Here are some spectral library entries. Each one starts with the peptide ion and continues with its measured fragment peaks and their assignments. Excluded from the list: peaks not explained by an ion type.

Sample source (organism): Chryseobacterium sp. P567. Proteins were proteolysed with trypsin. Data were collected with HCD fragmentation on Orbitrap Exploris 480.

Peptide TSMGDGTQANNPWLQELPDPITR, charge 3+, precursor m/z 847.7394
<pre>
159.0914 13 <immonium W>
161.0918 4 <a2>
175.1187 8 <y1>
185.0921 2 <int PD-CO>
189.0865 6 <b2>
212.1026 2 <int NP>
213.0866 6 <int PD>
230.1136 3 <int TQ>
240.0979 3 <int QE-H2O>
242.1495 7 <int LQ>
256.1442 14 <int PW-CO>
258.1081 7 <int QE>
259.1400 2 <y2-NH3>
276.1663 2 <y2>
284.1391 16 <int PW>
302.1168 2 <b3-H2O>
304.0959 2 <int MGD>
349.6955 4 <y6++>
371.1924 7 <int LQE>
397.2235 3 <int PWL>
469.2766 5 <y4-NH3>
486.3029 100 <y4>
492.1751 3 <b5>
525.2819 3 <int PWLQ>
601.3295 3 <y5>
681.3559 2 <y6-NH3>
698.3822 44 <y6>
760.2909 3 <b8-H2O>
778.3068 3 <b8>
811.4648 14 <y7>
831.3283 2 <b9-H2O>
940.5081 14 <y8>
963.3845 3 <b10>
1050.5604 2 <y9-H2O>
1051.5430 6 <y9-NH3>
1059.4094 2 <b11-H2O>
1060.4031 6 <b11-NH3>
1068.5670 19 <y9>
1077.4252 9 <b11>
1181.6525 12 <y10>
1464.7740 2 <y12>
</pre>
Chance of being right: 99%

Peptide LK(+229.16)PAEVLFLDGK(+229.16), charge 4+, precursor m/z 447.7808
<pre>
120.0806 96 <immonium F>
141.1021 14 <int PA-CO>
169.0970 27 <int PA>
201.0868 3 <int AE>
201.1234 5 <int EV-CO>
217.1525 4 <y2++>
229.1180 10 <int EV>
230.1700 89 <whole tag>
233.1648 7 <int LF-CO>
261.1598 6 <int LF>
298.1394 59 <int PAE>
300.1556 5 <int AEV>
358.2647 3 <y1-H2O>
376.2756 37 <y1>
384.7445 9 <b5++>
397.2080 36 <int PAEV>
433.2970 90 <y2>
434.2780 14 <b6++>
443.3548 3 <a2>
454.3211 4 <b2-NH3>
471.3488 54 <b2>
490.8211 7 <b7++>
510.2921 20 <int PAEVL>
530.3133 22 <y3-H2O>
548.3237 100 <y3>
643.3961 7 <y4-H2O>
655.4003 3 <int K(+229.16)PAE>
657.3621 9 <int PAEVLF>
661.4073 16 <y4>
768.4802 9 <b5>
808.4731 6 <y5>
867.5473 12 <b6>
921.5616 3 <y6>
980.6317 3 <b7>
</pre>
Chance of being right: 99%

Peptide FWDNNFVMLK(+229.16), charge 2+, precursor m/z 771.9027
<pre>
120.0807 56 <immonium F>
159.0916 25 <immonium W>
229.0928 7 <int NN>
230.0771 9 <int DN>
230.1701 37 <whole tag>
302.1139 6 <int WD>
306.1601 30 <a2>
334.1551 15 <b2>
344.1203 7 <int DNN>
376.1616 7 <int NNF>
376.2758 68 <y1>
416.1568 5 <int WDN>
449.1824 7 <b3>
489.3597 54 <y2>
491.1888 9 <int DNNF>
620.4002 100 <y3>
660.2408 9 <b5-NH3>
677.2641 4 <b5>
719.4683 73 <y4>
866.5361 27 <y5>
980.5807 11 <y6>
1094.6223 7 <y7>
1192.6257 5 <y8-NH3>
1209.6498 13 <y8>
</pre>
Chance of being right: 99%

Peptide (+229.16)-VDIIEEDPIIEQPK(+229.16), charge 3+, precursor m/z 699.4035
<pre>
230.1701 74 <whole tag>
376.2758 45 <y1>
444.2653 4 <b2>
473.3283 100 <y2>
557.3490 9 <b3>
584.3594 3 <y3-NH3>
601.3840 3 <y3>
670.4329 14 <b4>
730.4285 9 <y4>
799.4746 9 <b5>
843.5149 5 <y5>
928.5163 6 <b6>
1025.5366 4 <b7-H2O>
1043.5449 31 <b7>
1140.5991 3 <b8>
1253.6814 5 <b9>
</pre>
Chance of being right: 99%

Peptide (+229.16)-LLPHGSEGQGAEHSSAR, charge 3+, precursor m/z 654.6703
<pre>
110.0710 40 <immonium H>
158.0922 4 <y1-NH3>
175.1187 13 <y1>
207.1239 5 <int PH-CO>
230.1704 9 <whole tag>
235.1191 8 <int PH>
279.1434 5 <y5++>
315.2589 5 <a1>
333.1888 5 <y3>
343.2538 26 <b1>
345.7285 40 <b4++>
374.2392 34 <b5++>
407.6946 7 <y8++>
408.7504 10 <b6-H2O++>
417.7556 30 <b6++>
420.2195 16 <y4>
428.3425 6 <a2>
456.3384 100 <b2>
473.2716 13 <b7-H2O++>
482.2758 13 <b7++>
500.2328 4 <y10++>
501.7832 4 <b8-H2O++>
510.7870 17 <b8++>
553.3920 23 <b3>
557.2798 23 <y5>
565.8089 5 <b9-H2O++>
574.8154 19 <b9++>
603.3273 12 <b10++>
636.7798 5 <y13++>
648.6678 14 <prec-H2O+++>
662.4532 11 <a4>
686.3200 17 <y6>
690.4478 21 <b4>
705.3107 6 <y14++>
747.4697 4 <b5>
753.8362 6 <y15++>
757.3572 11 <y7>
814.3784 37 <y8>
925.4158 4 <y9-NH3>
942.4373 11 <y9>
982.4330 5 <y10-NH3>
999.4591 39 <y10>
1128.4990 12 <y11>
1215.5327 12 <y12>
1254.5491 5 <y13-H2O>
1255.5343 6 <y13-NH3>
1272.5555 30 <y13>
</pre>
Chance of being right: 99%

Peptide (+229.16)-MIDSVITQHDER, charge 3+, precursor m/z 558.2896
<pre>
110.0710 20 <immonium H>
112.0867 3 <immonium R-NH3>
175.1187 23 <y1>
187.1440 2 <int IT-CO>
215.1392 3 <int IT>
230.1132 3 <int TQ>
230.1699 8 <whole tag>
253.0929 7 <int HD>
278.6270 12 <y4++>
287.1356 2 <y2-NH3>
304.1613 59 <y2>
333.2151 2 <a1>
333.6512 5 <y5-H2O++>
334.1429 6 <y5-NH3++>
361.2105 13 <b1>
393.1804 8 <y6++>
419.1884 14 <y3>
449.7220 3 <y7++>
474.2946 12 <b2>
482.1990 4 <int TQHD>
539.2206 6 <y4-NH3>
556.2468 29 <y4>
589.3214 56 <b3>
648.3585 6 <a4>
658.3425 22 <b4-H2O>
666.2943 4 <y5-H2O>
667.2797 10 <y5-NH3>
676.3530 100 <b4>
684.3052 23 <y5>
747.4263 24 <a5>
757.4116 13 <b5-H2O>
767.3399 3 <y6-H2O>
768.3242 5 <y6-NH3>
775.4210 65 <b5>
785.3522 63 <y6>
880.4265 2 <y7-H2O>
881.4117 2 <y7-NH3>
888.5044 12 <b6>
898.4354 23 <y7>
971.5432 4 <b7-H2O>
989.5547 2 <b7>
</pre>
Chance of being right: 99%